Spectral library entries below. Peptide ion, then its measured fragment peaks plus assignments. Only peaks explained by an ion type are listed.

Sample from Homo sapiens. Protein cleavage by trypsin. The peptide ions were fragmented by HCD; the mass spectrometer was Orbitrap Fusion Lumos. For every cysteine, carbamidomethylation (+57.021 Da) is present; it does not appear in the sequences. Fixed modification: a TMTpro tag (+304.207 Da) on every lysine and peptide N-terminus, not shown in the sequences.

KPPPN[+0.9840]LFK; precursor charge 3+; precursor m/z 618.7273
305.214 | 30 tag ion; 310.139 | 13 internal PPN[+0.9840]; 369.262 | 70 b1(2+); 407.192 | 25 internal PPPN[+0.9840]; 417.789 | 23 b2(2+); 451.320 | 73 y1
462.280 | 24 y5(2+); 510.806 | 65 y6(2+); 559.332 | 56 y7(2+); 572.355 | 49 b5(2+); 598.389 | 32 y2; 709.522 | 18 a1
711.473 | 86 y3; 737.517 | 100 b1; 826.500 | 29 y4; 923.552 | 55 y5; 1020.605 | 37 y6; 1117.657 | 99 y7
Chance of being right: 99%

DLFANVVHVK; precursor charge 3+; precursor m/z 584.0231
110.071 | 50 immonium H; 120.081 | 24 immonium F; 186.087 | 9 internal AN; 209.139 | 18 internal VH-CO; 237.134 | 19 internal VH; 305.215 | 7 tag ion
344.227 | 38 y3(2+); 393.763 | 10 y4(2+); 420.242 | 14 b1; 451.321 | 95 y1; 533.326 | 33 b2; 550.389 | 71 y2
600.839 | 13 b8(2+); 680.395 | 39 b3; 687.449 | 74 y3; 751.431 | 43 b4; 786.517 | 18 y4; 837.480 | 7 a5
865.475 | 100 b5; 936.547 | 7 a6; 964.542 | 63 b6; 1063.611 | 42 b7
Chance of being right: 99%